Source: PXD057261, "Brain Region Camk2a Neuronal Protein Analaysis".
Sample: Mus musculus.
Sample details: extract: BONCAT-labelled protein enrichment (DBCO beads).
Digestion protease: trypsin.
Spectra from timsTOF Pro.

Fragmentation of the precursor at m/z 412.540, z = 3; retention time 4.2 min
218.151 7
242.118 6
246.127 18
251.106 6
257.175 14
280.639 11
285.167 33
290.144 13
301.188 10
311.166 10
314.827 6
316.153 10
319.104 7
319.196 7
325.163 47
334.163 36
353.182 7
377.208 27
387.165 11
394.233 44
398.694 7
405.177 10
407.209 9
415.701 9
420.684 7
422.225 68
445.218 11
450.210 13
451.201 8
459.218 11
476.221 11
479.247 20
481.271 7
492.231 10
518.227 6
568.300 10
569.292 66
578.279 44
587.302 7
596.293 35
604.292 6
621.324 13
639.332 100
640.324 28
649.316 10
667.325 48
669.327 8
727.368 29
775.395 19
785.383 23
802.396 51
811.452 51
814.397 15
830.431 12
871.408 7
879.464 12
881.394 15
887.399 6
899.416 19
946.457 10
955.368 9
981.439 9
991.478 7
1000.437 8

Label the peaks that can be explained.
218.151 y2, 319.196 y3, 569.292 y5, 640.324 y6, 727.368 y7, 814.397 y8, 476.221 y9(2+), 285.167 b3, 422.225 b4, 596.293 b6, 667.325 b7, 334.163 b7(2+), 415.701 b8(2+), 459.218 b9(2+), 301.188 y3-H2O, 398.694 y8-H2O(2+), 492.231 b5-NH3, 246.127 b5-H2O(2+), 578.279 b6-H2O, 649.316 b7-H2O, 325.163 b7-H2O(2+), 899.416 b9-H2O, 450.210 b9-H2O(2+), 257.175 a3, 394.233 a4, 639.332 a7

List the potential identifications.
RAGHSSAYSTAK
How sure: 99%
Other possibilities: none in contention